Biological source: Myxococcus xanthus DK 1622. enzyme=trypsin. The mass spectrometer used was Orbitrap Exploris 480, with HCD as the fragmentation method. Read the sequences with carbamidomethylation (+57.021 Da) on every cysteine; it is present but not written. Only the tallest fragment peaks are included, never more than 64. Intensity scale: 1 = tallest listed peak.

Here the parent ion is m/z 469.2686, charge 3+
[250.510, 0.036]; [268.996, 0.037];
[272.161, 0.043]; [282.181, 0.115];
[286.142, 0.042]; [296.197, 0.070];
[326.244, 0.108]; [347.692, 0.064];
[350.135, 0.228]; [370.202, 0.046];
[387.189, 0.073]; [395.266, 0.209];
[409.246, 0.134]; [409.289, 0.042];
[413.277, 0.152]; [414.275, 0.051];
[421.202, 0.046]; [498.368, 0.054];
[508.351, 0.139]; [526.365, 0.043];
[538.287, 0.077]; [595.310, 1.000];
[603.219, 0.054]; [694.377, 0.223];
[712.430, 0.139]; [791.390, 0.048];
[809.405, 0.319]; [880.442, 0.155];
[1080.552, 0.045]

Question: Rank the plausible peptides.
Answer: LLVSIADVGEYVK
Assignment confidence: 0.99

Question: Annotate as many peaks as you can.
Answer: 272.161 (int(SIA)), 286.142 (int(ADV)), 326.244 (b3), 347.692 (y6(2+)), 350.135 (int(GEY)), 387.189 (int(SIAD)), 395.266 (b4-H2O), 409.246 (y3), 413.277 (b4), 498.368 (a5), 508.351 (b5-H2O), 526.365 (b5), 538.287 (y4), 595.310 (y5), 694.377 (y6), 712.430 (b7), 791.390 (y7-H2O), 809.405 (y7), 880.442 (y8), 1080.552 (y10)

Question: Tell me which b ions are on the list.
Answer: b3, b4, b5 and b7.